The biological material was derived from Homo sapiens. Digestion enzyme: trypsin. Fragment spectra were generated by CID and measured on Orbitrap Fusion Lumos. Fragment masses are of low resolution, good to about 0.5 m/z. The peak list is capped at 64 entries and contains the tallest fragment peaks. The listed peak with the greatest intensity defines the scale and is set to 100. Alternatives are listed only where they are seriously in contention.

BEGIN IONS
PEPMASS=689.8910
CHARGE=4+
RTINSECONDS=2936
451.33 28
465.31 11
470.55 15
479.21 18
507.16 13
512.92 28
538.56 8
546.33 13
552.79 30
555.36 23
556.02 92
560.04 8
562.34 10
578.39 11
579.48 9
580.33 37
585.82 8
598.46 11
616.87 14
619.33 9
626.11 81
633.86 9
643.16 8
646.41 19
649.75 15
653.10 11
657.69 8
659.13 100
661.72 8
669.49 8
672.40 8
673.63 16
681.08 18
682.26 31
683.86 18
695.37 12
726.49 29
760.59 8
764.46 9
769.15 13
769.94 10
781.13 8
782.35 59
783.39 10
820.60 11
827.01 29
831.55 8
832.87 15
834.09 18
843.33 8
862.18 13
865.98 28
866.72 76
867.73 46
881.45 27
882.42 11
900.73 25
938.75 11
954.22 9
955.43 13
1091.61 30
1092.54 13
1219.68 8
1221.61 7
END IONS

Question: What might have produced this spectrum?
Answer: (tmtpro)-SVQNSHFK(tmtpro)EPLVSDEK(tmtpro) [very high, 99%]

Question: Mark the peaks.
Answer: 451.33 y(1); 479.21 b(6)^2+; 552.79 b(7)^2+; 556.02 b(9)^3+; 562.34 y(2)-18; 580.33 y(2); 619.33 b(3); 626.11 b(11)^3+; 659.13 b(12)^3+; 695.37 y(3); 769.15 b(8)^2+; 782.35 y(4); 783.39 y(4) isotope; 827.01 y(9)^2+; 881.45 y(5); 882.42 y(5) isotope; 900.73 y(10)^2+; 938.75 b(11)^2+; 1091.61 y(7); 1092.54 y(7) isotope